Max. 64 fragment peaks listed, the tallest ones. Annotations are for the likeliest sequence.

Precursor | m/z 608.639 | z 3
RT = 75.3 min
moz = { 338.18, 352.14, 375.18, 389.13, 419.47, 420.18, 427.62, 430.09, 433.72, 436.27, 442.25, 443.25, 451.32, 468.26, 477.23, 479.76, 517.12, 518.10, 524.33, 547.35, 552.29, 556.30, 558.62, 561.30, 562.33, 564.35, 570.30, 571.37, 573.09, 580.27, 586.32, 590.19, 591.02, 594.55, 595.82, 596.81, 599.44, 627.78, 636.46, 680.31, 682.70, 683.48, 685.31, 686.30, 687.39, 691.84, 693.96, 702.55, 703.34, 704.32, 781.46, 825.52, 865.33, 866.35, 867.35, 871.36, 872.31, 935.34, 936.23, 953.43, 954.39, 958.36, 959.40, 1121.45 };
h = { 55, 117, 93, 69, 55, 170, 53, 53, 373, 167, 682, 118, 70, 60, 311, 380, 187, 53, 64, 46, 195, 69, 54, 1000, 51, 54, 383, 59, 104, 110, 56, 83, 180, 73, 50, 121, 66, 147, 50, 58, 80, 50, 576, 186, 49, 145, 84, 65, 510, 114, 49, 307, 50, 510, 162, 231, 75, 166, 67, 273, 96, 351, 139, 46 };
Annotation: 442.25 [y4], 570.30 [y5 +Q], 685.31 [y6 +D], 871.36 [y7 +W], 436.27 [y7^2], 958.36 [y8 +S], 479.76 [y8^2], 561.30 [y9^2 +Y], 420.18 [b1 +[+304.2071]-D], 517.12 [b2 +P], 703.34 [b3 +W], 352.14 [b3^2], 866.35 [b4 +Y], 433.72 [b4^2], 953.43 [b5 +S], 477.23 [b5^2], 627.78 [b7^2 +WD], 691.84 [b8^2 +Q], 825.52 [b11^2 +PGL], 693.96 [y11-18^2], 935.34 [b5-18], 552.29 [y5-18 or y9-18^2], 443.25 [y4 M+1], 518.10 [b2 M+1], 571.37 [y5 M+1], 686.30 [y6 M+1], 704.32 [b3 M+1], 867.35 [b4 M+1], 872.31 [y7 M+1], 936.23 [b5-18 M+1], 954.39 [b5 M+1], 959.40 [y8 M+1]
What it could be:
  [+304.2071]-DPWYSWDQPGLR	0.99
PTMs: a TMTpro tag on the N-terminus
Formula: C79[13C]7H119N19[15N]2O23
Intensity explained: 79%
Protein match: NADH dehydrogenase [ubiquinone] 1 beta subcomplex subunit 8, mitochondrial (NDUFB8, O95169)
Residues: 87-98
Precursor neutral mass: 1822.895 Da
Residues whose order the peaks leave open: P9-L11

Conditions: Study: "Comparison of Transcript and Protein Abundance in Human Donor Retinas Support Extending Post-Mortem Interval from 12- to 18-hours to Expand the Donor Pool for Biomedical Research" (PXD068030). The sample was obtained from Homo sapiens. Sample details: material: retina (macular punch inferior to fovea); mixed in multiplex: post-mortem interval 12 h and 18 h, 7 donors; fraction: high pH fraction 25% acetonitrile. For digestion, trypsin was used. Acquired on Orbitrap Eclipse with CID. Low-resolution MS/MS; allow 0.5 m/z on fragment masses.